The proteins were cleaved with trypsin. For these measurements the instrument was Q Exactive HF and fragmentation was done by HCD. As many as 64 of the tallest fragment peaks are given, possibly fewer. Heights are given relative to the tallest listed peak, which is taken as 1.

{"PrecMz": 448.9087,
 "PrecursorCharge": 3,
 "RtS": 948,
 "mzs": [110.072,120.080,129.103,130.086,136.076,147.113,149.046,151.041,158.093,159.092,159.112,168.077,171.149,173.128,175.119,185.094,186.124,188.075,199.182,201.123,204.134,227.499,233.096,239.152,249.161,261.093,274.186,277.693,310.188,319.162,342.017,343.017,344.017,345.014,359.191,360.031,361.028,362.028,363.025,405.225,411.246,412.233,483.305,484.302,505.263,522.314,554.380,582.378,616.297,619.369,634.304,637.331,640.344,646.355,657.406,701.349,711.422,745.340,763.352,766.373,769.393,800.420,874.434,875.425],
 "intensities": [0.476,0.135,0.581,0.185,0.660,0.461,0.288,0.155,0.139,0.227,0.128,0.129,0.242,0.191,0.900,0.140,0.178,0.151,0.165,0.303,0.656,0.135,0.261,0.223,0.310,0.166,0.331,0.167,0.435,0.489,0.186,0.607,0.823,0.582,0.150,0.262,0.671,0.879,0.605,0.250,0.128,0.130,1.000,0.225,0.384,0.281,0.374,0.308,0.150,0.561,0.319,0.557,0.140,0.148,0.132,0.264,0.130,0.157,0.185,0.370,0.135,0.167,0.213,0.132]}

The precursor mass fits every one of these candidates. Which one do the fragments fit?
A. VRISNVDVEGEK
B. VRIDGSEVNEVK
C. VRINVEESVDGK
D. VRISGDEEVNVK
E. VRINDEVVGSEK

Answer: C

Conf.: very strong, 99%
Assigned peaks: 147.113 is y1, 204.134 is y2, 319.162 is y3, 505.263 is y5, 634.304 is y6, 763.352 is y7, 483.305 is b4, 582.378 is b5, 711.422 is b6, 129.103 is y1-H2O, 130.086 is y1-NH3, 186.124 is y2-H2O, 616.297 is y6-H2O, 745.340 is y7-H2O, 239.152 is b2-NH3, 120.080 is b2-NH3^2, 554.380 is a5